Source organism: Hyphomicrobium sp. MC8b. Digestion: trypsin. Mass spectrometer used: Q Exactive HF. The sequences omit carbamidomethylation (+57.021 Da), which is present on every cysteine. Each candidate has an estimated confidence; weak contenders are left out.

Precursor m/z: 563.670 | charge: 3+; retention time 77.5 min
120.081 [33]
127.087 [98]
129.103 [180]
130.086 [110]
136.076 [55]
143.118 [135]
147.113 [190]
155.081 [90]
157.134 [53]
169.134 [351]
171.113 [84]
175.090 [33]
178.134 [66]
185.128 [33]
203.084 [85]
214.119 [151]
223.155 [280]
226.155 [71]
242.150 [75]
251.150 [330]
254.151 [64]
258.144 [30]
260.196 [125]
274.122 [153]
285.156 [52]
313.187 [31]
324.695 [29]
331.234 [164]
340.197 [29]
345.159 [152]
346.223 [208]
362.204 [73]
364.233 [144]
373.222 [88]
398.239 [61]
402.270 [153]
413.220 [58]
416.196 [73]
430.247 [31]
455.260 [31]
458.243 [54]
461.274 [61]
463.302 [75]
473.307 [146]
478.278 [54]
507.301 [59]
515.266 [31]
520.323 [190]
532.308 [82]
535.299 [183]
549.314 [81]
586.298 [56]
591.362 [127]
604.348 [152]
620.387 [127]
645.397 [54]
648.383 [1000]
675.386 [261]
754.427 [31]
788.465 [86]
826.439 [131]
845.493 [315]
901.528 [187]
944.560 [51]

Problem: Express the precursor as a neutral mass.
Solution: 1687.988 Da, where the mass equals 3 times (m/z − 1.00728).

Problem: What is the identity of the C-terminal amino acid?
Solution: Lysine (K)

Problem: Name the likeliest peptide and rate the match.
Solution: HLVIGAGPIGLAMGAALK
How sure: probable, 95%

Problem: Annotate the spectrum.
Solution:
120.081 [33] unassigned
127.087 [98] unassigned
129.103 [180] y1-H2O
130.086 [110] y1-NH3
136.076 [55] unassigned
143.118 [135] unassigned
147.113 [190] y1
155.081 [90] unassigned
157.134 [53] unassigned
169.134 [351] unassigned
171.113 [84] unassigned
175.090 [33] unassigned
178.134 [66] unassigned
185.128 [33] unassigned
203.084 [85] unassigned
214.119 [151] unassigned
223.155 [280] a2
226.155 [71] unassigned
242.150 [75] int IGA
251.150 [330] b2
254.151 [64] unassigned
258.144 [30] unassigned
260.196 [125] y2
274.122 [153] unassigned
285.156 [52] unassigned
313.187 [31] int GAAL
324.695 [29] b7++
331.234 [164] y3
340.197 [29] unassigned
345.159 [152] unassigned
346.223 [208] unassigned
362.204 [73] unassigned
364.233 [144] unassigned
373.222 [88] b8++
398.239 [61] unassigned
402.270 [153] y4
413.220 [58] unassigned
416.196 [73] unassigned
430.247 [31] unassigned
455.260 [31] unassigned
458.243 [54] unassigned
461.274 [61] unassigned
463.302 [75] b4
473.307 [146] unassigned
478.278 [54] unassigned
507.301 [59] unassigned
515.266 [31] unassigned
520.323 [190] b5
532.308 [82] unassigned
535.299 [183] unassigned
549.314 [81] unassigned
586.298 [56] unassigned
591.362 [127] b6
604.348 [152] unassigned
620.387 [127] a7
645.397 [54] unassigned
648.383 [1000] b7
675.386 [261] unassigned
754.427 [31] unassigned
788.465 [86] unassigned
826.439 [131] unassigned
845.493 [315] unassigned
901.528 [187] unassigned
944.560 [51] y10

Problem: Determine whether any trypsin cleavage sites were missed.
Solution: No.

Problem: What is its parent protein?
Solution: Trimethylamine monooxygenase (HYPDE_37658, N0B851, Hyphomicrobium denitrificans), residues 24 to 41.

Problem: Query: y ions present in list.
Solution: y1, y2, y3, y4 and y10.